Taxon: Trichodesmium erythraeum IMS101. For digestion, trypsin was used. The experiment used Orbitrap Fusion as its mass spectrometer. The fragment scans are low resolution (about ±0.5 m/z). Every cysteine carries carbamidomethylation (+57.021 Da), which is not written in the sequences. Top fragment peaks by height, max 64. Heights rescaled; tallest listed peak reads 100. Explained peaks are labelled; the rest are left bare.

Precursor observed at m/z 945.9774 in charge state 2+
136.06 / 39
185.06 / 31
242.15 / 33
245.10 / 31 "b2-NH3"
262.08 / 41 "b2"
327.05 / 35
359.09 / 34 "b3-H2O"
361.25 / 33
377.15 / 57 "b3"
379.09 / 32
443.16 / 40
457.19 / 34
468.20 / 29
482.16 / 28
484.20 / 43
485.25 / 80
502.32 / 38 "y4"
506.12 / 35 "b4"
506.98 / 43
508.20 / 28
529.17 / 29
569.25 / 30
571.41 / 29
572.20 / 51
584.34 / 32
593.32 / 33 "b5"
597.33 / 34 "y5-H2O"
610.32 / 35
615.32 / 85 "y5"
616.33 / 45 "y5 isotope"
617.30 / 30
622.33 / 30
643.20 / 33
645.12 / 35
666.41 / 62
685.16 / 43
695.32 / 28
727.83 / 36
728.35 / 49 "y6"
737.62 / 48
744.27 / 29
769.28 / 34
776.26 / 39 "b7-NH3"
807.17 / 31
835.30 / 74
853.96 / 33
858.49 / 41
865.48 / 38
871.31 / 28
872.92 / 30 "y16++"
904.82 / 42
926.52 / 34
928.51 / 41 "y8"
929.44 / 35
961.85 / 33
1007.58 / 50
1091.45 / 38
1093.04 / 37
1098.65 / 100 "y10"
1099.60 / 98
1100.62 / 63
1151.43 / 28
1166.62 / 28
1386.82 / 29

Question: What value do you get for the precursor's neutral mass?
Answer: Neutral mass: 1889.940 Da; formula: (m/z − 1.00728) × 2.

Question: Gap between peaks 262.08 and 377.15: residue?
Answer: For a gap of 115.07, the match is aspartate (D), with residue mass 115.03.

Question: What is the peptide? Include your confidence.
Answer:
* M[+15.9949]NDESSIGLAELIQQVK (0.99)

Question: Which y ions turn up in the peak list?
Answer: y4, y5, y6, y8, y10 and y16.

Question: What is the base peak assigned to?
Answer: m/z 1098.65 is y10: the last 10 residues (GLAELIQQVK), charge 1+.

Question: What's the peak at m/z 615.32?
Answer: The signal at m/z 615.32 is annotated y5: the last 5 residues (IQQVK), charge 1+.

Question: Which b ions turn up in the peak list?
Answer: b2, b3, b4 and b5.